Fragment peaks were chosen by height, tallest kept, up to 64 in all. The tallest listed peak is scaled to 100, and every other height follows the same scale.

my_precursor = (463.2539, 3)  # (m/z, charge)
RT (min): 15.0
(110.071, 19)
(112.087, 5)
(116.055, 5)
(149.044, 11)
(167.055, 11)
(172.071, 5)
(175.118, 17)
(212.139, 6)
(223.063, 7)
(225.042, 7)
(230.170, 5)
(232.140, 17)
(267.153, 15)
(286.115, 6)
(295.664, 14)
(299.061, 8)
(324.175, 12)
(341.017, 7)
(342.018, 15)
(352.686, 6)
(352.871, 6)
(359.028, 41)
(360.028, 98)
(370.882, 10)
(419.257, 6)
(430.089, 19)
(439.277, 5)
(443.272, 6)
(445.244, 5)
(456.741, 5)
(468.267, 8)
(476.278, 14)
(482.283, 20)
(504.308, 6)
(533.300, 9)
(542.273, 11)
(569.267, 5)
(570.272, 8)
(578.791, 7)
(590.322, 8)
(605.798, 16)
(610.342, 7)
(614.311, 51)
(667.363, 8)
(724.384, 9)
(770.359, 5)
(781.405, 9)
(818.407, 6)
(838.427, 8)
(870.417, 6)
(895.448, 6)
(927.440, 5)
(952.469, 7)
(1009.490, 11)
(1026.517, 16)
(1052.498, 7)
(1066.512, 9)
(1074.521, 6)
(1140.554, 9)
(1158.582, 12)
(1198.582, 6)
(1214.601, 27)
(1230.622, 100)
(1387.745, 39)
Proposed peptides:
1. (tmtpro)-GGGGGGGGGAPR(me)GR (fairly confident)
Modified residues: a TMTpro tag on the N-terminus and methylation on R12
Chemical formula: C49[13C]7H95N21[15N]2O18
Mass error: -0.2 ppm
Protein: Serine/arginine-rich splicing factor 1 (Srsf1, Q6PDM2)
Position in protein: 98-111
Neutral mass: 1386.740 Da
Order not fixed by the main ion series: A10-R12
Peak identities:
(110.071, 19) (n/a)
(112.087, 5) (imm. R-NH3)
(116.055, 5) (n/a)
(149.044, 11) (n/a)
(167.055, 11) (n/a)
(172.071, 5) (internal GGG)
(175.118, 17) (y(1))
(212.139, 6) (n/a)
(223.063, 7) (n/a)
(225.042, 7) (n/a)
(230.170, 5) (n/a)
(232.140, 17) (y(2))
(267.153, 15) (n/a)
(286.115, 6) (n/a)
(295.664, 14) (n/a)
(299.061, 8) (n/a)
(324.175, 12) (n/a)
(341.017, 7) (n/a)
(342.018, 15) (n/a)
(352.686, 6) (n/a)
(352.871, 6) (n/a)
(359.028, 41) (n/a)
(360.028, 98) (n/a)
(370.882, 10) (n/a)
(419.257, 6) (b(2))
(430.089, 19) (n/a)
(439.277, 5) (n/a)
(443.272, 6) (n/a)
(445.244, 5) (n/a)
(456.741, 5) (y(11) 2+)
(468.267, 8) (n/a)
(476.278, 14) (b(3))
(482.283, 20) (y(4)-NH3)
(504.308, 6) (n/a)
(533.300, 9) (b(4))
(542.273, 11) (n/a)
(569.267, 5) (n/a)
(570.272, 8) (n/a)
(578.791, 7) (n/a)
(590.322, 8) (b(5))
(605.798, 16) (n/a)
(610.342, 7) (y(6)-NH3)
(614.311, 51) (n/a)
(667.363, 8) (y(7)-NH3)
(724.384, 9) (y(8)-NH3)
(770.359, 5) (n/a)
(781.405, 9) (y(9)-NH3)
(818.407, 6) (b(9))
(838.427, 8) (y(10)-NH3)
(870.417, 6) (n/a)
(895.448, 6) (y(11)-NH3)
(927.440, 5) (n/a)
(952.469, 7) (y(12)-NH3)
(1009.490, 11) (y(13)-NH3)
(1026.517, 16) (y(13))
(1052.498, 7) (n/a)
(1066.512, 9) (n/a)
(1074.521, 6) (n/a)
(1140.554, 9) (n/a)
(1158.582, 12) (n/a)
(1198.582, 6) (n/a)
(1214.601, 27) (n/a)
(1230.622, 100) (n/a)
(1387.745, 39) (precursor)

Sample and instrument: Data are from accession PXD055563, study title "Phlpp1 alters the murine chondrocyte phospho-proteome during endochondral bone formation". Species sampled: Mus musculus. Conditions of this sample: material: chondrocytes; extract: total protein (unenriched); fraction: 05. Proteins were digested with trypsin. Analysis was carried out on Orbitrap Fusion Lumos.